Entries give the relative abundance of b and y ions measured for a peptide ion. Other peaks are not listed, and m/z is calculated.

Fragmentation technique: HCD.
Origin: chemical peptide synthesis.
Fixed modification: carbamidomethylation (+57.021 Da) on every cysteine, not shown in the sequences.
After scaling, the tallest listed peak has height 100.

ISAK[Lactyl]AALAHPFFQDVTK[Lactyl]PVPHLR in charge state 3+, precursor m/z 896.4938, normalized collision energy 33
175.119 17 y1
201.123 11 b2
272.160 12 b3
288.203 4 y2
459.780 5 y7(2+)
522.315 35 y4
621.383 5 y5
718.436 100 y6
785.407 7 b14(2+)
798.472 4 b8
876.975 6 y14(2+)
918.552 16 y7
945.505 4 y15(2+)
1019.600 29 y8
1037.565 7 y17(2+)
1073.084 4 y18(2+)
1108.602 20 y19(2+)
1118.668 11 y9
1208.660 8 y20(2+)
1233.695 10 y10
1244.179 10 y21(2+)
1287.695 12 y22(2+)
1326.720 4 b12
1361.754 6 y11
1508.822 7 y12
1569.806 6 b14
1655.890 6 y13
1668.874 5 b15
1752.943 28 y14

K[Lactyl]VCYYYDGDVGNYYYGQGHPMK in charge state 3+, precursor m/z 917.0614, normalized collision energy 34
147.113 28 y1
278.153 9 y2
300.192 75 b2
375.206 97 y3
459.219 6 y8(2+)
512.265 13 y4
569.286 25 y5
754.366 84 y7
917.430 100 y8
982.418 6 y17(2+)
1080.493 77 y9
1243.556 31 y10
1357.599 15 y11
1414.621 56 y12
1513.689 13 y13
1685.738 9 y15
1800.765 8 y16

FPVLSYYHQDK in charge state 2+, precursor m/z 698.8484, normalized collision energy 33
147.113 31 y1
245.128 58 b2
262.140 12 y2
344.197 26 b3
390.198 16 y3
427.196 3 y6(2+)
457.281 8 b4
470.712 5 y7(2+)
527.254 43 y8(2+)
527.257 43 y4
544.313 6 b5
576.788 4 y9(2+)
625.314 26 y10(2+)
690.321 22 y5
853.384 27 y6
940.416 91 y7
1053.500 100 y8
1135.557 9 b9
1152.568 91 y9
1249.621 11 y10
1250.584 5 b10

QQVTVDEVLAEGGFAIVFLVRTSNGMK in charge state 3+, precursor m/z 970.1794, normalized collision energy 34
147.113 12 y1
257.124 33 b2
356.193 22 b3
457.241 14 b4
671.336 12 b6
800.378 38 b7
1012.531 100 b9
1269.632 17 b12
1544.759 34 b15

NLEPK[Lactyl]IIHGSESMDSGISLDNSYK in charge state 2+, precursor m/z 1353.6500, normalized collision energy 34
147.113 44 y1
228.134 94 b2
310.176 56 y2
357.177 41 b3
397.208 49 y3
511.251 80 y4
626.278 78 y5
767.430 40 b6
826.394 100 y7
1083.532 54 y10
1826.786 38 y17